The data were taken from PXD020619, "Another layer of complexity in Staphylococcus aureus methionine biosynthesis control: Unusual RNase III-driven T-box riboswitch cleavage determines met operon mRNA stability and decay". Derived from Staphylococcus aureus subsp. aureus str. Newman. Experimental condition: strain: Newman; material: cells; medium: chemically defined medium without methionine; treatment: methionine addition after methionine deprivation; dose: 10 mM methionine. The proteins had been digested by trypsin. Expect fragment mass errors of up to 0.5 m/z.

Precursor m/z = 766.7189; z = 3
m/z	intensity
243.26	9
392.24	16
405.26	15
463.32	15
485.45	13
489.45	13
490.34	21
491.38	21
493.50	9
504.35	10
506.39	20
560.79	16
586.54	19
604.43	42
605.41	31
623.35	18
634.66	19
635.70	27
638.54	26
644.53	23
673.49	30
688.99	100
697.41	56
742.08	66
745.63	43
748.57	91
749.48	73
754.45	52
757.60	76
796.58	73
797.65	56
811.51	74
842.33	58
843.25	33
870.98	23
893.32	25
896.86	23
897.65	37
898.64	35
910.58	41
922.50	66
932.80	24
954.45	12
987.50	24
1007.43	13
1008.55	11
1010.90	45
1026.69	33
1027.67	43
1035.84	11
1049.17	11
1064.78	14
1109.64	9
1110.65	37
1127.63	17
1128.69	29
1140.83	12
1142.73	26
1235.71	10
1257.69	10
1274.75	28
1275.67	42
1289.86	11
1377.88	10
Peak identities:
506.39 → y(4)+
688.99 → y(11)++
745.63 → y(12)++ +I
1035.84 → y(17)++
405.26 → b(7)++
922.50 → b(8)+ +I
754.45 → b(13)++
896.86 → b(15)++ +WV
932.80 → b(16)++ +A
Candidates, best first: {"VENLTHDIPPYDIWVASYR[Label:13C(6)15N(4)]": "very high, 99%"}
Mods: a heavy SILAC label on R19
Molecular formula: C100[13C]6H154N22[15N]4O31
Calculated monoisotopic mass: 2297.1356 Da
Error: -0.3 ppm
Explained intensity: 18%
Bond coverage: 6 of 18
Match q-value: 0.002
Observed mass: 2297.135 Da